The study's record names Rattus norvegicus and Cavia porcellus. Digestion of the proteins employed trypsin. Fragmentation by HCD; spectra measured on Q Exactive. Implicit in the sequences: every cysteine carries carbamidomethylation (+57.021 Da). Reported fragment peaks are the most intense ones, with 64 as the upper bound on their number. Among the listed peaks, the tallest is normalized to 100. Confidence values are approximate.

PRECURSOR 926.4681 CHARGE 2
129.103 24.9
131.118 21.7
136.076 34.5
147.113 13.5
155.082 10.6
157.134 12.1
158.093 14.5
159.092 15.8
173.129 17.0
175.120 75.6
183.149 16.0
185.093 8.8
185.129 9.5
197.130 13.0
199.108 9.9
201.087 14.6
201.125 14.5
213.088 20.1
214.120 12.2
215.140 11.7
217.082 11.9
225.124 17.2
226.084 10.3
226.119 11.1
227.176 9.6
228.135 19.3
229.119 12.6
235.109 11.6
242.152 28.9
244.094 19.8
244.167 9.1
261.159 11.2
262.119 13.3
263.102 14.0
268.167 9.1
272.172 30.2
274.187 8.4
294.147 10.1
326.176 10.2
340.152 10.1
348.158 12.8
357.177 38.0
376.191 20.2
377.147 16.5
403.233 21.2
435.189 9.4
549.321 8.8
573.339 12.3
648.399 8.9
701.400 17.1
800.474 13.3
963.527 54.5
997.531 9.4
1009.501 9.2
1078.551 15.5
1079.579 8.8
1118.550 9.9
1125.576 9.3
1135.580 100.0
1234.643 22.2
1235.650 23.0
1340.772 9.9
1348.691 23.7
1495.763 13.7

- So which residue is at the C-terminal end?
  Arginine, symbol R.

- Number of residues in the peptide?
  The peptide has 16 residues.

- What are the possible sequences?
  LQDFNVGDYVQAVLDR, very high, 99%

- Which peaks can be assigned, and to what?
  136.08 -> imm. Y | 158.09 -> y1-NH3 | 175.12 -> y1 | 201.13 -> int LD-CO | 214.12 -> int NV | 225.12 -> b2-NH3 | 228.14 -> int VQ | 229.12 -> int LD | 235.11 -> int DF-CO | 242.15 -> b2 | 244.09 -> int QD | 262.12 -> int FN | 263.10 -> int DF | 340.15 -> b3-NH3 | 357.18 -> b3 | 377.15 -> int DFN | 403.23 -> y3 | 435.19 -> int VGDY | 573.34 -> y5 | 701.40 -> y6 | 800.47 -> y7 | 963.53 -> y8 | 1078.55 -> y9 | 1118.55 -> y10-NH3 | 1135.58 -> y10 | 1234.64 -> y11 | 1235.65 -> y11 iso1 | 1348.69 -> y12 | 1495.76 -> y13

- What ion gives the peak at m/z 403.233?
  At m/z 403.233: y3, corresponding to the last 3 residues (LDR), charge 1+.

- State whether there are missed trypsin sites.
  Zero.

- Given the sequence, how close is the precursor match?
  The calculated m/z comes out at 926.4654, for an error of +2.9 ppm.

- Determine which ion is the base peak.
  The annotation at m/z 1135.580 is y10, which stands for the last 10 residues (GDYVQAVLDR), charge 1+.